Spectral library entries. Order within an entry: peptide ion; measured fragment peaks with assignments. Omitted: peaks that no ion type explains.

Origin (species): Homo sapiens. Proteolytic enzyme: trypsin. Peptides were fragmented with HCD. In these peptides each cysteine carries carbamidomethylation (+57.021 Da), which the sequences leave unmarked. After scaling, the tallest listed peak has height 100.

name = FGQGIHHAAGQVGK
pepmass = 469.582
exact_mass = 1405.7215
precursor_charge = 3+
idx	m/z (Th)	Int.	ion
1	904.4872	5	y9+
2	767.4262	9	y8+
3	630.3442	18	y13++
4	621.8079	4	b13-H2O++
5	593.3157	5	y12-NH3++
6	559.3198	9	y6+
7	537.7940	5	y11++
8	452.7411	5	y9++
9	303.2019	7	y3+
10	205.0961	5	b2+
11	204.1332	7	y2+
12	186.0883	6	internal-GQ
13	177.1024	10	a2+
14	147.1131	15	y1+
15	130.0867	7	y1-NH3+
16	129.1023	40	y1-H2O+
17	120.0806	100	F immonium
18	110.0712	14	H immonium
Probability correct: 99%

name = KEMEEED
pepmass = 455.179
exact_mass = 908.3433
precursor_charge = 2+
idx	m/z (Th)	Int.	ion
1	647.2727	39	b5+
2	629.2603	16	b5-H2O+
3	518.2328	13	b4+
4	389.1825	20	b3+
5	258.1416	23	b2+
6	245.0759	66	y2-H2O+
7	240.1344	21	b2-H2O+
8	134.0440	100	y1+
Probability correct: 95%